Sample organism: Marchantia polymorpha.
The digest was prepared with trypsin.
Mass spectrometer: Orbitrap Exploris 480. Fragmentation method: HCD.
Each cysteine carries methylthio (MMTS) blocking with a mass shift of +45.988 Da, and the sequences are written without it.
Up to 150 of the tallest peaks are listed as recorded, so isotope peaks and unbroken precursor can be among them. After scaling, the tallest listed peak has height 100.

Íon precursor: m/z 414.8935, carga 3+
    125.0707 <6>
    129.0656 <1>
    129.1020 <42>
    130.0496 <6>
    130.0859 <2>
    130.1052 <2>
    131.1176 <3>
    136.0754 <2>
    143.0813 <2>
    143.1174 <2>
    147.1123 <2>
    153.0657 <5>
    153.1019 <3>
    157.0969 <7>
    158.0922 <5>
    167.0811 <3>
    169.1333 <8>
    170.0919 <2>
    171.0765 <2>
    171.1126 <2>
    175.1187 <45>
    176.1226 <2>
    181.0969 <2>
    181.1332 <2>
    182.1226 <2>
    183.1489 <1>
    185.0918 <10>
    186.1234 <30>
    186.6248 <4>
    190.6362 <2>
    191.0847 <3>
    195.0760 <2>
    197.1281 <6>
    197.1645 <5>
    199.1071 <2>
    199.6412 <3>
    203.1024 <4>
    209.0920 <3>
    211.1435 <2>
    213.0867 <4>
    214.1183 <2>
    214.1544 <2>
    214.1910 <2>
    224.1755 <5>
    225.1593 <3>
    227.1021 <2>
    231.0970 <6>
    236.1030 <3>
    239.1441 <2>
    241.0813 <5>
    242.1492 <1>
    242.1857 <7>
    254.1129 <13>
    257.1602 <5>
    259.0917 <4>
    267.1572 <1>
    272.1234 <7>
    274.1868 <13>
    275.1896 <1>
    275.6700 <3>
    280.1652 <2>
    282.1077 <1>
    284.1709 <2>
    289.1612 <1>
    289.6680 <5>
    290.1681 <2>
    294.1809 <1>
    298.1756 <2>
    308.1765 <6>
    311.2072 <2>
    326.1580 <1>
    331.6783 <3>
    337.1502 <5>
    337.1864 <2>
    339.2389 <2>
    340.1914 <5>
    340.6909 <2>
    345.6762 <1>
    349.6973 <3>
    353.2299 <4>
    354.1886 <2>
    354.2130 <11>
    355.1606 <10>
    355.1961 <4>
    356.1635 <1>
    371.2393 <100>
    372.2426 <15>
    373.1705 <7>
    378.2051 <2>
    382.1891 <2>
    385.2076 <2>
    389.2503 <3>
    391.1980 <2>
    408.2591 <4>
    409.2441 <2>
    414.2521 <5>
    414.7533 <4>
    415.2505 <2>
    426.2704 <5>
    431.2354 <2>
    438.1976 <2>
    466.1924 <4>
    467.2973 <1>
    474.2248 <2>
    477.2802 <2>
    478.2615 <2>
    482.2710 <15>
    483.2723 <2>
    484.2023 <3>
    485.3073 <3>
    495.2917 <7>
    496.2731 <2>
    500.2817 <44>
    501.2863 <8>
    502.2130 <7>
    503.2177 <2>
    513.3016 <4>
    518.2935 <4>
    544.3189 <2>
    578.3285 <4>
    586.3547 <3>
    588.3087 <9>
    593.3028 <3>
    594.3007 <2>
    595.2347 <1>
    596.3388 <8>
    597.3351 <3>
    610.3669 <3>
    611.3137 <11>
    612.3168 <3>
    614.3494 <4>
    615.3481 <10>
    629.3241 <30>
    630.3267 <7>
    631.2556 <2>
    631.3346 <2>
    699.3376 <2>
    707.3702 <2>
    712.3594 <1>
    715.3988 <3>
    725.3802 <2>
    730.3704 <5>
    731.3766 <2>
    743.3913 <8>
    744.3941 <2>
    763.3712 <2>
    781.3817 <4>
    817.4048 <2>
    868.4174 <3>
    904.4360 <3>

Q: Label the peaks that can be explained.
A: y(1)+ +R = 175.1187 | y(2)+ +V = 274.1868 | y(3)+ +P = 371.2393 | y(3)++ = 186.1234 | y(4)+ +E = 500.2817 | y(5)+ +E = 629.3241 | y(6)+ +T = 730.3704 | y(7)+ +S = 817.4048 | y(8)+ +S = 904.4360 | b(2)+ +KL = 242.1857 | b(3)+ +P = 339.2389 | b(4)+ +S = 426.2704 | b(5)+ +S = 513.3016 | b(6)+ +T = 614.3494 | b(7)+ +E = 743.3913 | y(1)-NH3+ = 158.0922 | y(2)-NH3+ = 257.1602 | y(3)-H2O+ = 353.2299 | y(3)-NH3+ = 354.2130 | y(4)-H2O+ = 482.2710 | y(5)-H2O+ = 611.3137 | y(6)-H2O+ = 712.3594 | b(2)-H2O+ = 224.1755 | b(2)-NH3+ = 225.1593 | b(4)-H2O+ = 408.2591 | b(4)-NH3+ = 409.2441 | b(5)-H2O+ = 495.2917 | b(5)-NH3+ = 496.2731 | b(6)-H2O+ = 596.3388 | b(7)-H2O+ = 725.3802 | a(2)+ = 214.1910 | a(5)+ = 485.3073 | a(6)+ = 586.3547 | a(7)+ = 715.3988 | internal PS-CO = 157.0969 | internal PS-H2O = 167.0811 | internal PV-CO = 169.1333 | internal LP-CO = 183.1489 | internal PS = 185.0918 | internal PV = 197.1281 | internal EP-CO = 199.1071 | internal TE-CO = 203.1024 | internal EP-H2O = 209.0920 | internal LP = 211.1435 | internal TE-H2O = 213.0867 | internal EP = 227.1021 | internal TE = 231.0970 | internal EE-H2O = 241.0813 | internal PSS-H2O = 254.1129 | internal EE = 259.0917 | internal PSS = 272.1234 | internal LPS-H2O = 280.1652 | internal LPS = 298.1756 | internal PSST = 373.1705 | internal LPSS = 385.2076 | internal PSSTE = 502.2130 | internal PSSTEE = 631.2556 | y(1)+ isotope = 176.1226 | y(3)++ isotope = 186.6248 | y(2)+ isotope = 275.1896 | y(3)+ isotope = 372.2426 | y(4)-H2O+ isotope = 483.2723 | y(4)+ isotope = 501.2863 | internal PSSTE isotope = 503.2177 | y(5)-H2O+ isotope = 612.3168 | y(5)+ isotope = 630.3267 | y(5)+ 2nd isotope = 631.3346 | y(6)+ isotope = 731.3766 | b(7)+ isotope = 744.3941

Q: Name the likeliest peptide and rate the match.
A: KLPSSTEEPVR
Confidence: 99%

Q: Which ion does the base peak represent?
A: m/z 371.2393 is assigned as y(3)+, that is, the last 3 residues (PVR), charge 1+.